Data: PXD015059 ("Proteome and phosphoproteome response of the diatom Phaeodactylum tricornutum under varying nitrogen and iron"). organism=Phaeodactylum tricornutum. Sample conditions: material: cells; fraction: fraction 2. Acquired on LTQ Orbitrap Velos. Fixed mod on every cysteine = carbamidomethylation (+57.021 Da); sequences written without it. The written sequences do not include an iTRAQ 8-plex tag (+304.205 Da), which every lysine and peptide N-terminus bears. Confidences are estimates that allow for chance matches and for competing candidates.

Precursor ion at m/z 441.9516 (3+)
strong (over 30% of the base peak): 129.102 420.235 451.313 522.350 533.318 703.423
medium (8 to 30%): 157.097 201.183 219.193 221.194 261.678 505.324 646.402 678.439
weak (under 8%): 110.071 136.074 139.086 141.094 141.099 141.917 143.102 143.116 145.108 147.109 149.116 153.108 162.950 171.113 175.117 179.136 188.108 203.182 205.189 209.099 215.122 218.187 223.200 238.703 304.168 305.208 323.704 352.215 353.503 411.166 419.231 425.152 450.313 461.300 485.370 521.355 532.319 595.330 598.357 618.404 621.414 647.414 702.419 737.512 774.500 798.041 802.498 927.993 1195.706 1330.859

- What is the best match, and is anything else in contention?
  DLLGVAK
Estimated confidence: high, 99%
Next best: none

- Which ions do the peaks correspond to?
  129.10 [internal GV-CO], 143.12 [internal LG-CO], 157.10 [internal GV], 171.11 [internal LG], 261.68 [y2++], 305.21 [tag ion], 420.24 [b1+], 451.31 [y1+], 505.32 [a2+], 522.35 [y2+], 533.32 [b2+], 618.40 [a3+], 621.41 [y3+], 646.40 [b3+], 647.41 [b3+ M+1], 678.44 [y4+], 703.42 [b4+], 774.50 [y5-NH3+], 802.50 [b5+]

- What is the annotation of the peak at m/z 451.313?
  m/z 451.313, ion y1+, the last residue (K), charge 1+.

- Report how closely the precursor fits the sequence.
  Referenced to the computed m/z of 441.9534, the error is -4.0 ppm.